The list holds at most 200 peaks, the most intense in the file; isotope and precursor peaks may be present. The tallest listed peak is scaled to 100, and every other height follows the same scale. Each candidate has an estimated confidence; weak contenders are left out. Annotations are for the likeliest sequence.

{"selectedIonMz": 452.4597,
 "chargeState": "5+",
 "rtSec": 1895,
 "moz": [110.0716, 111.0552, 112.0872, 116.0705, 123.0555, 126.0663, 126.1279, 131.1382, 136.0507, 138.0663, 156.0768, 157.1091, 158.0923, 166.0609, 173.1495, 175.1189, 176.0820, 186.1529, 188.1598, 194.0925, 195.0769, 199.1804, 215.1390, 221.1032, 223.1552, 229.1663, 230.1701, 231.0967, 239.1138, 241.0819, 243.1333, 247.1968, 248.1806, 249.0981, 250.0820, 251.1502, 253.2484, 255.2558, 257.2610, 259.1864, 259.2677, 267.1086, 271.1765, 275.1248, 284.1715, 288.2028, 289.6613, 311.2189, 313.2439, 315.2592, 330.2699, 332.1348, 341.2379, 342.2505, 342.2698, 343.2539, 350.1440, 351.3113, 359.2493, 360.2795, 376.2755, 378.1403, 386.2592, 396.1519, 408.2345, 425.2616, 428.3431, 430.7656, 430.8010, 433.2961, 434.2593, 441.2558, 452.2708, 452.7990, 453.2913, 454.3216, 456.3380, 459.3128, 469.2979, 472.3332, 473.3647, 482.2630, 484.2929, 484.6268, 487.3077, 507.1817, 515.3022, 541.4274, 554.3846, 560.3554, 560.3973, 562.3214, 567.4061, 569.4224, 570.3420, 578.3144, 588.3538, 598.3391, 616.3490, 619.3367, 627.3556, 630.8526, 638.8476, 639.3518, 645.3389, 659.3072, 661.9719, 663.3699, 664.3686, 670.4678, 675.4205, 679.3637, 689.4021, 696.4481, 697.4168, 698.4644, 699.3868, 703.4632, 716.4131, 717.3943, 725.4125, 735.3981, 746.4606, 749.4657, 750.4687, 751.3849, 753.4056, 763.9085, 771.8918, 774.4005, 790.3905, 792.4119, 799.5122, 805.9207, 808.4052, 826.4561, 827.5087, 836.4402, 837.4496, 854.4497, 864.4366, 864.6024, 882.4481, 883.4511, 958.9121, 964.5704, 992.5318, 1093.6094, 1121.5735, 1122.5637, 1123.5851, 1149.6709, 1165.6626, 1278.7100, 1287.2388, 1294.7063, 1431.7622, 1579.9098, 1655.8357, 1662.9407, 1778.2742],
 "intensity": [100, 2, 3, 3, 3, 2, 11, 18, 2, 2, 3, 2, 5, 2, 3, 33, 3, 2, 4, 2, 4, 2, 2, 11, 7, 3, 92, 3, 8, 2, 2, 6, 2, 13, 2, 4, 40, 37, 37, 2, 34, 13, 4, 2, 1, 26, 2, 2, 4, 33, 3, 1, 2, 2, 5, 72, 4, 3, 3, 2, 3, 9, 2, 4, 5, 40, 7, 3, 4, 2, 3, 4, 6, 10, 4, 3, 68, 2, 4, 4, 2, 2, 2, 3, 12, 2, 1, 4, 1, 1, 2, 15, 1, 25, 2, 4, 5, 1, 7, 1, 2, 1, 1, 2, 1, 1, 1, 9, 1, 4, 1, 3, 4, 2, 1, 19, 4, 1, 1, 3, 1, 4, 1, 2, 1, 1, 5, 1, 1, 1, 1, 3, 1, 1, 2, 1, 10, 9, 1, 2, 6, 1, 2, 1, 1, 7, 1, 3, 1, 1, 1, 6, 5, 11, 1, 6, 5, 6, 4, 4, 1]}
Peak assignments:
| m/z | ion |
|---|---|
| 110.0716 | imm H |
| 112.0872 | imm R-NH3 |
| 126.1279 | reporter |
| 131.1382 | reporter |
| 157.1091 | y1-H2O |
| 158.0923 | y1-NH3 |
| 175.1189 | y1 |
| 215.1390 | int(LE-CO) |
| 230.1701 | cleaved tag |
| 239.1138 | int(EH-CO) |
| 243.1333 | int(LE) |
| 249.0981 | int(EH-H2O) |
| 267.1086 | int(EH) |
| 315.2592 | a1 |
| 343.2539 | b1 |
| 378.1403 | int(EEH-H2O) |
| 396.1519 | int(EEH) |
| 428.3431 | a2 |
| 456.3380 | b2 |
| 459.3128 | int(EK[+229.1629]-CO) |
| 469.2979 | int(EK[+229.1629]-H2O) |
| 484.2929 | b8³⁺ |
| 487.3077 | int(EK[+229.1629]) |
| 541.4274 | a3 |
| 569.4224 | b3 |
| 570.3420 | int(K[+229.1629]ET[-18.0106]) |
| 598.3391 | int(EK[+229.1629]E-H2O) |
| 616.3490 | int(EK[+229.1629]E) |
| 639.3518 | y13³⁺ |
| 670.4678 | a4 |
| 698.4644 | b4 |
| 699.3868 | int(EK[+229.1629]ET[-18.0106]) |
| 753.4056 | int(EHEK[+229.1629]) |
| 799.5122 | a5 |
| 827.5087 | b5 |
| 964.5704 | b6 |
| 1093.6094 | b7 |
| 1165.6626 | y7 |
| 1294.7063 | y8 |
| 1431.7622 | y9 |
| 1579.9098 | b9 |
| 1662.9407 | b10 |
Call: [+229.1629]-ILLEEHEK[+229.1629]ET[-18.0106]QHRR (confidence 80%) / [+229.1629]-ILLEEHEK[+229.1629]E[-18.0106]TQHRR (confidence 5%) / none of these (confidence 15%)
These differ only in where the modification sits.
Protein match: Cupin type-1 domain-containing protein (KIW84_056028, A0A9D4X1R0)
Residues: 196-209
Protein's organism: Pisum sativum
Observed mass: 2257.262 Da

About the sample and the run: The origin of the sample is Lathyrus oleraceus subsp. oleraceus. The sample: material: seed protein isolate. Enzyme: trypsin. Tandem mass spectra were obtained on Q Exactive.